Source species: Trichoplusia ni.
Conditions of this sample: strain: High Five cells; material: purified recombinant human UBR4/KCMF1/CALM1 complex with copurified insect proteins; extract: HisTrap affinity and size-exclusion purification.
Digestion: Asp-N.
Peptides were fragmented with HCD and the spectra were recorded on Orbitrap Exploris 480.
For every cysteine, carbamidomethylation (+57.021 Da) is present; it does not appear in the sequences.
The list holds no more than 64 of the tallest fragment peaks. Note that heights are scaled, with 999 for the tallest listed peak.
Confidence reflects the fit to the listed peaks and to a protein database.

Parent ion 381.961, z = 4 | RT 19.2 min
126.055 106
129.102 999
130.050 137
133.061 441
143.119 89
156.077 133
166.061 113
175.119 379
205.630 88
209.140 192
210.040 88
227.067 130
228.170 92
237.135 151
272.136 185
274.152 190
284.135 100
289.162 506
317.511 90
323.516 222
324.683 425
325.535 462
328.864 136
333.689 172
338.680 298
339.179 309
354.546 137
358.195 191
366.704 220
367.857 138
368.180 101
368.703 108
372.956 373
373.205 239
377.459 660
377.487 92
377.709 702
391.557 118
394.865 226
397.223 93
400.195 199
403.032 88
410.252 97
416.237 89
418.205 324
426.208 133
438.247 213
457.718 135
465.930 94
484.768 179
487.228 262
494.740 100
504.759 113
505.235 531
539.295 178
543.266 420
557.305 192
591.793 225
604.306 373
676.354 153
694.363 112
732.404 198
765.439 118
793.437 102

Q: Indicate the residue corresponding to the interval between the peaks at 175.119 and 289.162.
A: The two peaks differ by 114.043; this matches asparagine (N), residue mass 114.043.

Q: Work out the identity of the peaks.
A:
* 175.119 = y1 +R
* 289.162 = y2 +N
* 418.205 = y3 +E
* 505.235 = y4 +S
* 604.306 = y5 +V
* 732.404 = y6 +K
* 366.704 = y6++
* 416.237 = y7++ +V
* 484.768 = y8++ +H
* 323.516 = y8+++
* 465.930 = y12+++
* 557.305 = b5
* 694.363 = b6 +H
* 793.437 = b7 +V
* 397.223 = b7++
* 272.136 = y2-NH3
* 400.195 = y3-H2O
* 487.228 = y4-H2O
* 358.195 = y6-NH3++
* 339.179 = b3-H2O
* 438.247 = b4-H2O
* 539.295 = b5-H2O
* 676.354 = b6-H2O
* 338.680 = b6-H2O++
* 765.439 = a7
* 377.459 = p-H2O++++
* 377.709 = p-NH3++++
* 209.140 = internal HV-CO
* 228.170 = internal VK
* 237.135 = internal HV

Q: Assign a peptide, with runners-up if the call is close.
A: EARVTHVKVSENR
How sure: 99%
Other possibilities: nothing close

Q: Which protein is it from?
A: Uncharacterized protein LOC113496134 (LOC113496134, A0A7E5VRY9), residues 6 to 18.

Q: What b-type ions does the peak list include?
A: b5, b6 and b7.

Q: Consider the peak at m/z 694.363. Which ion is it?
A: For m/z 694.363, the assignment is b6: the first 6 residues (EARVTH), charge 1+.